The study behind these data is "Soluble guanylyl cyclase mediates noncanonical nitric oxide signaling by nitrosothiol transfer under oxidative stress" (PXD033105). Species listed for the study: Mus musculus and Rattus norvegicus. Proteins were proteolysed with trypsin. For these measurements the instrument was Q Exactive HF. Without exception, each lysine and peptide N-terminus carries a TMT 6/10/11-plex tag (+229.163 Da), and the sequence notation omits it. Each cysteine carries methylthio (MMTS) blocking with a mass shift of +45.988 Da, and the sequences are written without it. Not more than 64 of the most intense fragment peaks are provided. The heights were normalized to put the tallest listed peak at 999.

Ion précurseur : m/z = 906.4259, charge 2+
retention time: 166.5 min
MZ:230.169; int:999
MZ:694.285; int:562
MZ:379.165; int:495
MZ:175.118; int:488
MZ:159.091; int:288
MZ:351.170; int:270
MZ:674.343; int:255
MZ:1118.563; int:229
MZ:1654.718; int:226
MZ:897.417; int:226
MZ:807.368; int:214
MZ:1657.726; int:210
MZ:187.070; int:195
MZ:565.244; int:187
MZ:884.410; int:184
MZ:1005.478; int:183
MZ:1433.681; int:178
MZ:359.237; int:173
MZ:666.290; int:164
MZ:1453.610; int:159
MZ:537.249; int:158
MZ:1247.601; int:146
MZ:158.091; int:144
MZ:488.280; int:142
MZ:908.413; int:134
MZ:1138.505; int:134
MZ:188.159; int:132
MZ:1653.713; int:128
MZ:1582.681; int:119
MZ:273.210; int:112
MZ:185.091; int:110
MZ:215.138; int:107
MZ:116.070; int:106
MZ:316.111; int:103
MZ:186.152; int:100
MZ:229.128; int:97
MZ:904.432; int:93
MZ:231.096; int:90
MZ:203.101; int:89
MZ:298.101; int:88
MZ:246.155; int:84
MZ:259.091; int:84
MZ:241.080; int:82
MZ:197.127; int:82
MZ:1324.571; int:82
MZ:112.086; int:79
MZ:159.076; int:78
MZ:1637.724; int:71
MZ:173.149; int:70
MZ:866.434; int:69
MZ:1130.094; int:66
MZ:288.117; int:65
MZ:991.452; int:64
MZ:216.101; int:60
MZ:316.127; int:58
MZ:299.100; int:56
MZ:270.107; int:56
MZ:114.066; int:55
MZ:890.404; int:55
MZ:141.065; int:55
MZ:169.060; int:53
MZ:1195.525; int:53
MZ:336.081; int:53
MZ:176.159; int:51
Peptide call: CWELTTEGEEIAR, 99%
Modified residues: only the fixed ones | Molecular formula: C74[13C]4H123N18[15N]O26S2 | Cleavages seen: 11 of 12 | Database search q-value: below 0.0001 | Measured neutral mass: 1810.837 Da | Order not shown by the fragments: T6-E7
Ions assigned: whole tag = 230.17, b3 = 694.29, b1 = 379.17, y1 = 175.12, Imm-W = 159.09, a1 = 351.17, y6 = 674.34, y10 = 1118.56, p-H2O^2 = 897.42, b4 = 807.37, internal EG = 187.07, b2 = 565.24, y9 = 1005.48, y12 = 1433.68, y3 = 359.24, a3 = 666.29, b10 = 1453.61, a2 = 537.25, y11 = 1247.60, y1-NH3 = 158.09, y4 = 488.28, b5 = 908.41, b7 = 1138.51, internal TT-H2O = 185.09, internal LT = 215.14, internal EGE = 316.11, y2-NH3 = 229.13, y8 = 904.43, internal TE = 231.10, internal TT = 203.10, internal EGE-H2O = 298.10, y2 = 246.16, internal EE = 259.09, internal EE-H2O = 241.08, internal LT-H2O = 197.13, b9 = 1324.57, Imm-R-NH3 = 112.09, internal EG-CO = 159.08, b12 = 1637.72, internal TEG = 288.12, b6-H2O = 991.45, internal WE = 316.13, internal TEG-H2O = 270.11, b5-H2O = 890.40, internal EG-H2O = 169.06, b8 = 1195.53